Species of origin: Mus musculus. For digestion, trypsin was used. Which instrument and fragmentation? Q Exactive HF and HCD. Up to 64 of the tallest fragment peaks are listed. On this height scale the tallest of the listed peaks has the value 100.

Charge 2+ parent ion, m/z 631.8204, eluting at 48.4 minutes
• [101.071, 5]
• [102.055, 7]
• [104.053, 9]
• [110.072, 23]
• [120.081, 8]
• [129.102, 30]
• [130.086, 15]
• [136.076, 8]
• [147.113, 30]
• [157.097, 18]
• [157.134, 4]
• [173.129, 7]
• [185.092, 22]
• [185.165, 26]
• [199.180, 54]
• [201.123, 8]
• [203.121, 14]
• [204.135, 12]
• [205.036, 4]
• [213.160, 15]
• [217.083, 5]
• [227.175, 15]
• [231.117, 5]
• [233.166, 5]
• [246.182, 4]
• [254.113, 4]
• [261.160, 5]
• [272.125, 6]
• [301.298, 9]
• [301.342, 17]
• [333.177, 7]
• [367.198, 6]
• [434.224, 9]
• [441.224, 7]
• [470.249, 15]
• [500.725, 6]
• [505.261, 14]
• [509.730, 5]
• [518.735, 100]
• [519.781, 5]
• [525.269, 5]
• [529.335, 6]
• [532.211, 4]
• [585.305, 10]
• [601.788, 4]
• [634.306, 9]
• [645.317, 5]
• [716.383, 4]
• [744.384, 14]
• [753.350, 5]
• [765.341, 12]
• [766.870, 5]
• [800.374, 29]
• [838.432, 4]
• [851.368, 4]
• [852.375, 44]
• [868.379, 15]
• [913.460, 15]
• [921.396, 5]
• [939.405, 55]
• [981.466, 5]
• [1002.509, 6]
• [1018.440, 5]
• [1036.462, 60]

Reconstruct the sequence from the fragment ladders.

Since the precursor at m/z 631.8204 has charge 2+, its neutral mass is 1261.626 Da.

y ions in order from the C-terminus, measured from water plus a proton (19.018):
y1 147.113: +128.095 = K
y? 333.177: +186.064 = a mass that would fit W, or A + D, or E + G
y? 434.224: +101.047 = T
y? 505.261: +71.037 = A
y? 634.306: +129.045 = E
y? 765.341: +131.035 = M
y? 852.375: +87.034 = S
y? 939.405: +87.030 = S
y? 1036.462: +97.057 = P
Mass difference, last y ion to MH+: 226.17 = tentatively L/I + L/I

From these steps alone: <226.17>PSSMEAT<186.064>K.

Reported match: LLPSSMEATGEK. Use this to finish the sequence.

226.17 Da is LL, whose residues add up to 226.168.
186.064 Da is GE, whose residues add up to 186.064.
Total: 1261.622 Da calculated, 1261.626 Da from the precursor.

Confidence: secure, 99%
Peak annotations: 518.735 -> y10^2 | 1036.462 -> y10 | 939.405 -> y9 | 199.180 -> a2 | 852.375 -> y8 | 129.102 -> y1-18 | 147.113 -> y1 | 185.092 -> int(PS) | 157.097 -> int(PS-28) | 130.086 -> y1-17 | 227.175 -> b2 | 505.261 -> y5 | 765.341 -> y7 | 634.306 -> y6 | 104.053 -> Imm-M | 434.224 -> y4 | 333.177 -> y3 | 102.055 -> Imm-E | 272.125 -> int(PSS) | 1018.440 -> y10-18 | 509.730 -> y10-18^2 | 921.396 -> y9-18 | 254.113 -> int(PSS-18)